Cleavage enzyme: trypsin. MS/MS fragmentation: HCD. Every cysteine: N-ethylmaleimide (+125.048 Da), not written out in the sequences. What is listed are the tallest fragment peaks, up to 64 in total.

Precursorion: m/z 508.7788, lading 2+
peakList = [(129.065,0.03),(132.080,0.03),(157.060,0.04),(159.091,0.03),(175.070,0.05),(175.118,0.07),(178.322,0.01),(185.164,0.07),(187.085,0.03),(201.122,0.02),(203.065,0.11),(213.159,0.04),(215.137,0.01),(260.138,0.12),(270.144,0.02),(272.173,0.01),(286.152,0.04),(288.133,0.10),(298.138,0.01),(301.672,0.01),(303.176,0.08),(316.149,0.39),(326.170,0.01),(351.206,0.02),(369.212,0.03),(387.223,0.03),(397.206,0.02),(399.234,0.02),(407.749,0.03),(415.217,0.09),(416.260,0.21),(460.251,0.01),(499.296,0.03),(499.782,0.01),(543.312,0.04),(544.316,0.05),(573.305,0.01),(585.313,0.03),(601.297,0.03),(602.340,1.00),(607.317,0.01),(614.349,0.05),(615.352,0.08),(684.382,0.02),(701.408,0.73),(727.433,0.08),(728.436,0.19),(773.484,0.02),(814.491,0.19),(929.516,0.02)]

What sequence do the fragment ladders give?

With m/z 508.7788 and charge 2+, the precursor has a neutral mass of 1015.543 Da.

y ladder, read from the C-terminal end, beginning with water plus a proton (19.018):
y1 175.118: +156.100 = R
y2 303.176: +128.058 = Q
y3 416.260: +113.084 = L/I
y4 602.340: +186.080 = W
y5 701.408: +99.068 = V
y6 814.491: +113.083 = L/I
y7 929.516: +115.025 = D
From: last y ion; to: whole peptide (MH+); difference: 87.03 = S

b ladder as read from the N-terminus, with a proton (1.007) as the base:
b2 203.065: +202.058 = a gap that may be A + M, or D + S (this step gives no order)
b3 316.149: +113.084 = L/I
b4 415.217: +99.068 = V
b5 601.297: +186.080 = W
What is left from the last b ion to MH+ less water: 397.24 = an unread stretch

Match: SDIVWLQR, calculated mass 1015.545 Da. These steps cannot tell L from I.

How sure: firm
Interpreted peaks: {"175.118": "y1", "303.176": "y2", "416.260": "y3", "602.340": "y4", "301.672": "y4^2", "701.408": "y5", "351.206": "y5^2", "814.491": "y6", "407.749": "y6^2", "929.516": "y7", "203.065": "b2", "316.149": "b3", "415.217": "b4", "601.297": "b5", "286.152": "y2-NH3", "399.234": "y3-NH3", "585.313": "y4-NH3", "684.382": "y5-NH3", "298.138": "b3-H2O", "397.206": "b4-H2O", "175.070": "a2", "387.223": "a4", "573.305": "a5", "185.164": "IV-CO internal", "213.159": "IV internal", "159.091": "Imm-W"}